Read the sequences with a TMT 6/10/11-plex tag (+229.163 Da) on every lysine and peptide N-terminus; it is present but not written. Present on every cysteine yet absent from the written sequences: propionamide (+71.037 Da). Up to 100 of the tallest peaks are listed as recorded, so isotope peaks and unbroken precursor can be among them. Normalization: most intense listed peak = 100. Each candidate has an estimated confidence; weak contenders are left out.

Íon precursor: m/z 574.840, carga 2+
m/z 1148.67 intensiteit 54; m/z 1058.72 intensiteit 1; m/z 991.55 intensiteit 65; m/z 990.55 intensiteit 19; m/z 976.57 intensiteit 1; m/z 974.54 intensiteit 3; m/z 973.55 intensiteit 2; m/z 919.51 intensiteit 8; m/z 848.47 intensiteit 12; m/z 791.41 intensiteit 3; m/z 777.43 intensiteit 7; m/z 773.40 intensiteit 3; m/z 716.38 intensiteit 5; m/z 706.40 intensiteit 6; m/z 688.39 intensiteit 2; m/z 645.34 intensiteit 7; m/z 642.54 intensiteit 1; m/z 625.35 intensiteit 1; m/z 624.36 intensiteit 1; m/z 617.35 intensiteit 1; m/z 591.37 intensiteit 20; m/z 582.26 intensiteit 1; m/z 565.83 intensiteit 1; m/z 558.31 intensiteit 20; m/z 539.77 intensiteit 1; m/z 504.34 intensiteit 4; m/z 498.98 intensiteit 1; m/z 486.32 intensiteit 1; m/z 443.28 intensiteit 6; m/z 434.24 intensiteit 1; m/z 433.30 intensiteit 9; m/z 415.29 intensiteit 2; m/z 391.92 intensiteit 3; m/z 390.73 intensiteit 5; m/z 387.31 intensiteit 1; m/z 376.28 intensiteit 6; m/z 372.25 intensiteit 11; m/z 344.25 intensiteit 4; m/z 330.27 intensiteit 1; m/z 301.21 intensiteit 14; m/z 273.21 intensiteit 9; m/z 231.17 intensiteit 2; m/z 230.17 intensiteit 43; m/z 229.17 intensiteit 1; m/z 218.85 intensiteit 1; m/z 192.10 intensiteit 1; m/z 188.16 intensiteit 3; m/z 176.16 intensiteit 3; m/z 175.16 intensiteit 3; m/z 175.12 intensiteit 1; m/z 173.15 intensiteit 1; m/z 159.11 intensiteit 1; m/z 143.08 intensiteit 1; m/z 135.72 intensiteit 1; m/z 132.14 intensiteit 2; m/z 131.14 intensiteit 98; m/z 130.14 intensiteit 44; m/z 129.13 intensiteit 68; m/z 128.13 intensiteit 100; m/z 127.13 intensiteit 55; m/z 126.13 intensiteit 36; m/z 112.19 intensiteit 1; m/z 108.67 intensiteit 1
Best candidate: AAADSAGK
Match confidence: near certain
Calculated mass: 1147.6603 Da | Intensity explained: 83% | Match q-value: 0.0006 | Source protein: Ankyrin-2 (Ank2, Q8C8R3) | Measured neutral mass: 1147.665 Da | Residues the ladder does not order: none
Peak identities: 376.28 = y_1, 433.30 = y_2, 504.34 = y_3, 591.37 = y_4, 706.40 = y_5, 777.43 = y_6, 848.47 = y_7, 301.21 = b_1, 372.25 = b_2, 443.28 = b_3, 558.31 = b_4, 645.34 = b_5, 716.38 = b_6, 773.40 = b_7, 486.32 = y_3-18, 273.21 = a_1, 344.25 = a_2, 415.29 = a_3, 617.35 = a_5, 565.83 = precursor-18^2, 1148.67 = precursor, 230.17 = tag ion, 126.13 = reporter ion, 127.13 = reporter ion, 128.13 = reporter ion, 129.13 = reporter ion, 130.14 = reporter ion, 131.14 = reporter ion, 132.14 = reporter ion M+1, 231.17 = tag ion M+1

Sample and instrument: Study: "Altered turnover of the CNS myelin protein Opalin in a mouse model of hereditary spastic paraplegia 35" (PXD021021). This one is from Mus musculus. Sample conditions: material: brain myelin; mixed conditions: wild type and FA2H knockout at 6, 13 and 17 months. The protease used was trypsin. The measurements were made on LTQ Orbitrap Velos. Charge deconvolution was applied to those fragments whose charge was readable.